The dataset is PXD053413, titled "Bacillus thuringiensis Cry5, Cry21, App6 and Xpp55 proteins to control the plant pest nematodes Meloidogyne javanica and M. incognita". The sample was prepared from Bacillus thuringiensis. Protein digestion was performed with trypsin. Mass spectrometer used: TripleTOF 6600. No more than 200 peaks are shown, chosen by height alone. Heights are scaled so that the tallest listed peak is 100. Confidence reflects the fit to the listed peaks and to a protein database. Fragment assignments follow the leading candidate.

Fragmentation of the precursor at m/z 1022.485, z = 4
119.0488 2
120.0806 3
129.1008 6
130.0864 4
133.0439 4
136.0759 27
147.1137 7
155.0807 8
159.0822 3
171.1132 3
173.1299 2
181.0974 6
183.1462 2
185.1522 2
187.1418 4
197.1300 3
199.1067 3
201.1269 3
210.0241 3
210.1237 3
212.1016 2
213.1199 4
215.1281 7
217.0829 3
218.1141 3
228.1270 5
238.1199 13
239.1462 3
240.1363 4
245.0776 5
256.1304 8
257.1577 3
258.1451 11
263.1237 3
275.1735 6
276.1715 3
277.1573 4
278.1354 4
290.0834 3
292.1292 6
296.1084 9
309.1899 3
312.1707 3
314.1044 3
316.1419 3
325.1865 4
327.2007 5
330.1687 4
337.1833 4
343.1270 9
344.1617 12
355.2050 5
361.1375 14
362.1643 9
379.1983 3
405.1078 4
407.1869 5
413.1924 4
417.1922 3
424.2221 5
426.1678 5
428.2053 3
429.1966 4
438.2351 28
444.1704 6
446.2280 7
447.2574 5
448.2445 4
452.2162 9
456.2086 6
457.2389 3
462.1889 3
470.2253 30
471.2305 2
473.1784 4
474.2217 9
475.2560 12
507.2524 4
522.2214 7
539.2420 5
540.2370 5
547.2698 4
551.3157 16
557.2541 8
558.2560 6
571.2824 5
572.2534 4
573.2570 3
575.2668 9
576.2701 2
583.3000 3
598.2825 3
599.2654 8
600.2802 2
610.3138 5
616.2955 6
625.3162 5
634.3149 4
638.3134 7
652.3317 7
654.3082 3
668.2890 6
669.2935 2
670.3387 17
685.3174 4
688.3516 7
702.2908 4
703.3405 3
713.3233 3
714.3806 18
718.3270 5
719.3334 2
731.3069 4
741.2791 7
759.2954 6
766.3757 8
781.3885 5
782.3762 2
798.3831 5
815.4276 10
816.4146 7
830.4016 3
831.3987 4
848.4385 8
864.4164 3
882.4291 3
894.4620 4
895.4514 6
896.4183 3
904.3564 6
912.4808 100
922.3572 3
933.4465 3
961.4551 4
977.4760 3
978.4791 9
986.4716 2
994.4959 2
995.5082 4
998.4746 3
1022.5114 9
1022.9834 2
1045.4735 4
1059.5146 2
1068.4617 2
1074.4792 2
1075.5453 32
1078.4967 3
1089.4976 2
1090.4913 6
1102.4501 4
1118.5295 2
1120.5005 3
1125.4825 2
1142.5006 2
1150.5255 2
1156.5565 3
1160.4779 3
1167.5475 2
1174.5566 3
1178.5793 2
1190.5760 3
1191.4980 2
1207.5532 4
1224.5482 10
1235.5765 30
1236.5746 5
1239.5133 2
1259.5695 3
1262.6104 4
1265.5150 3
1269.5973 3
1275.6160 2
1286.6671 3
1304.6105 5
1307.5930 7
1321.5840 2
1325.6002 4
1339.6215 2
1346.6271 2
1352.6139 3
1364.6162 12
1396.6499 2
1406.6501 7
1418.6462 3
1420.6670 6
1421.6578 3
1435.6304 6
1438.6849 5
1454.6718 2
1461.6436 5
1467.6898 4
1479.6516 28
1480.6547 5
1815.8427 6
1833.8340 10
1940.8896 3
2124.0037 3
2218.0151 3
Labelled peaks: y1 +K = 147.1137; y2 +Q = 275.1735; y3 +Y = 438.2351; y4 +L = 551.3157; y5 +Y = 714.3806; y6 +T = 815.4276; y7 +P = 912.4808; y8 +Y = 1075.5453; y9 +C[Carbamidomethyl] = 1235.5765; y10 +E = 1364.6162; y11 +D = 1479.6516; y15 = 1833.8340; y34++++ = 986.4716; b4 = 361.1375; b5 +I = 474.2217; b6 +T = 575.2668; b7 +I = 688.3516; b8 +Q = 816.4146; b11 +GGD = 1045.4735; b13 +DV = 1259.5695; b14 +F = 1406.6501; b18 = 1940.8896; y1-H2O = 129.1008; y1-NH3 = 130.0864; y2-NH3 = 258.1451; y7-H2O = 894.4620; y7-NH3 = 895.4514; y10-H2O = 1346.6271; y11-H2O = 1461.6436; y15-H2O = 1815.8427; b4-H2O = 343.1270; b5-H2O = 456.2086; b6-H2O = 557.2541; b7-H2O = 670.3387; b12-H2O = 1142.5006; b20-NH3 = 2124.0037; b21-H2O++ = 1118.5295; b22-NH3++ = 1167.5475; a3 = 218.1141; a5 = 446.2280; a6 = 547.2698; int PG = 155.0807; int PT-CO = 171.1132; int PT-H2O = 181.0974; int PT = 199.1067; int TD = 217.0829; int PGT-H2O = 238.1199; int DE = 245.0776; int PGT = 256.1304; int FK = 276.1715; int YL = 277.1573; int YQ = 292.1292; int TDI = 330.1687; int DEC[Carbamidomethyl] = 405.1078; int PGTVD = 470.2253; int PTYL = 475.2560; int PGTVDE = 599.2654; int PTYLYQ = 766.3757; imm. F = 120.0806; imm. C(cam) = 133.0439; imm. Y = 136.0759; int PGTVD isotope = 471.2305; b6 isotope = 576.2701; y9 isotope = 1236.5746; y11 isotope = 1480.6547
Proposed sequence: GSTDITIQGGDDVFKENYVTLPGTVDEC[Carbamidomethyl]YPTYLYQK
Confidence: confident
Modified residues: carbamidomethylation on C28
Calculated mass: 4085.9092 Da
Explained intensity: 54%
Cleavages seen: 22 of 35
Observed mass: 4085.911 Da
Residues the ladder does not order: G1-S2, T3-D4, G9-D11, D12-V13, K15-Y18, V19-L21, P22-V25